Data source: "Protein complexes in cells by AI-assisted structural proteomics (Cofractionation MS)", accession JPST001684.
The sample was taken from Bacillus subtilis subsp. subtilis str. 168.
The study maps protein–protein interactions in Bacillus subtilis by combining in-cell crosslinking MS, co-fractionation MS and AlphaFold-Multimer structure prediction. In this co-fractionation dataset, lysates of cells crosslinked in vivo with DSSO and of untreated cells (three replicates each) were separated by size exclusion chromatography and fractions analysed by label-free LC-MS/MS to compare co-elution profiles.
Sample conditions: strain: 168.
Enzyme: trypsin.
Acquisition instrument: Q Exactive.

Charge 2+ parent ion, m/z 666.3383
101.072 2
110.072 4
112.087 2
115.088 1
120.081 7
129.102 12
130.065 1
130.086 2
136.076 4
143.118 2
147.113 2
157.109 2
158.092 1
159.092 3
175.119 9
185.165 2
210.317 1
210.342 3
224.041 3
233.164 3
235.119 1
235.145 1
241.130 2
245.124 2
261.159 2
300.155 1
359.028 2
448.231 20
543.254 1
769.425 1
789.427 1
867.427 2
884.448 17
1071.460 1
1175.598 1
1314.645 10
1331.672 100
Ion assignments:
- y1 +R, 175.119
- y3 +WS, 448.231
- y6 +LLD, 789.427
- b4, 543.254
- b6 +LL, 769.425
- b7 +D, 884.448
- y1-H2O, 157.109
- y1-NH3, 158.092
- y2-NH3, 245.124
- b7-NH3, 867.427
- prec, 1331.672
- Imm-Q, 101.072
- Imm-R-NH3, 112.087
- Imm-W, 159.092
Matches:
1) REQELLDWSR | strong, 90%
Modified residues: none
Chemical formula: C57H90N18O19
Precursor error: -0.7 ppm
Share of listed intensity explained: 71%
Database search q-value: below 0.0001
Species: Bacillus subtilis
Stretches of unproven order: R1-E4, W8-S9